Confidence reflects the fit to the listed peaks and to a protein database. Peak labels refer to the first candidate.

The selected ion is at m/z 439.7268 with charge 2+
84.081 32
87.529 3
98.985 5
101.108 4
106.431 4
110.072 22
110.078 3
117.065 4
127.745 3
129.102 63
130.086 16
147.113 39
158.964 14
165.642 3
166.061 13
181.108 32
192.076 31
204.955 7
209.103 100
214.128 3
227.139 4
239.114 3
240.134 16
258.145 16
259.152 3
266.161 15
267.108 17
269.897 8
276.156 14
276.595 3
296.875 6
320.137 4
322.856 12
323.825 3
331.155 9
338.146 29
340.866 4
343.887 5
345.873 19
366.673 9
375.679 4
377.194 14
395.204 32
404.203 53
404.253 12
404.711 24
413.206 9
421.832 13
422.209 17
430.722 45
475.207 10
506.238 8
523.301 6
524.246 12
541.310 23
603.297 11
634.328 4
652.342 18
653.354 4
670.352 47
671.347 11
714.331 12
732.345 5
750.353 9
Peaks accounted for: 209.103 is b2; 129.102 is y1-H2O; 404.203 is y6^2; 670.352 is y5; 430.722 is p-H2O^2; 147.113 is y1; 181.108 is a2; 395.204 is y6-H2O^2; 84.081 is immonium K-NH3; 338.146 is b3; 541.310 is y4; 110.072 is immonium H; 652.342 is y5-H2O; 267.108 is internal HE; 258.145 is y2-H2O; 130.086 is y1-NH3; 266.161 is internal HK; 276.156 is y2; 524.246 is internal EHKE; 404.253 is y3; 714.331 is b6-H2O; 603.297 is b5; 475.207 is b4; 366.673 is b6^2; 523.301 is y4-H2O; 732.345 is b6; 101.108 is immonium K; 320.137 is b3-H2O; 239.114 is internal HE-CO
Putative peptide: AHEHKEK [0.99]
Modifications: none | Chemical formula: C37H59N13O12 | Monoisotopic mass: 877.4406 Da | Matched intensity: 70% | Bonds covered: 6 of 6 | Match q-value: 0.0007 | Protein: Nuclear pore complex protein Nup107 (NUP107, P57740) | Protein positions: 787-793 | Species: Homo sapiens | Precursor neutral mass: 877.439 Da | Residues the ladder does not order: none

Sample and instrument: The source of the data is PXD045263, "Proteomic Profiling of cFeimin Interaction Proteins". Sample: Homo sapiens. Recorded for this sample: strain: HSkMC; material: skeletal muscle cells; genotype: overexpression of Flag-tagged cFeimin; treatment: adenoviral infection; bait Flag-cFeimin; time: 48 h differentiation; extract: anti-Flag (DYKDDDK) agarose pull-down; fraction: gel region 75-150 kDa. Cleavage enzyme: trypsin. Which instrument and fragmentation? Orbitrap Fusion and HCD.